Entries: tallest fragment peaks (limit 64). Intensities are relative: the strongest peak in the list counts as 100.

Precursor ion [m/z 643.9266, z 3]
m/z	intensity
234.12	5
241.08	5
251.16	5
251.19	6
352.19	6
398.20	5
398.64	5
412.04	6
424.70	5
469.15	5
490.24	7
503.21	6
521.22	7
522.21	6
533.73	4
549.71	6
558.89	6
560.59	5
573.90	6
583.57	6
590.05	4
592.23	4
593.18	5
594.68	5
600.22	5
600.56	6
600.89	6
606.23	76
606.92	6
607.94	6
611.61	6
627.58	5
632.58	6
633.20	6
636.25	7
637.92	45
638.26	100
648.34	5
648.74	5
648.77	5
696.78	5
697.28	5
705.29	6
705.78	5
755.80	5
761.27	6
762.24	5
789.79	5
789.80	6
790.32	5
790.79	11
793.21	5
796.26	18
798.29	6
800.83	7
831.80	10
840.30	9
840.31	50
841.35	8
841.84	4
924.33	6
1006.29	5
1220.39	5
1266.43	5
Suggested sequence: IHTGEKPY(+79.97)QC(+57.02)DEC(+57.02)GR
Posterior probability: 98%
Runners-up: none
Elemental formula: C75H117N24O30PS2; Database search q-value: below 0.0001; Observed mass: 1928.758 Da; Order taken from the database: E5-Y8, E12-R15
Peak labels:
y4	521.22
y5	636.25
y6	796.26
y6²⁺	398.64
y7	924.33
y11²⁺	761.27
y12²⁺	789.79
y13²⁺	840.31
y14³⁺	606.23
b3	352.19
b11²⁺	705.29
y4-H2O	503.21
y13-NH3²⁺	831.80
b6-H2O	648.34
precursor-H2O³⁺	637.92
precursor-NH3³⁺	638.26
int. PY(+79.97)Q	469.15

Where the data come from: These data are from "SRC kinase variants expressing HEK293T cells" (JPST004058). Origin (species): Homo sapiens. Sample conditions: strain: HEK293T; material: cell lysate; extract: TiO2 phosphopeptide enrichment. The proteins had been digested by trypsin.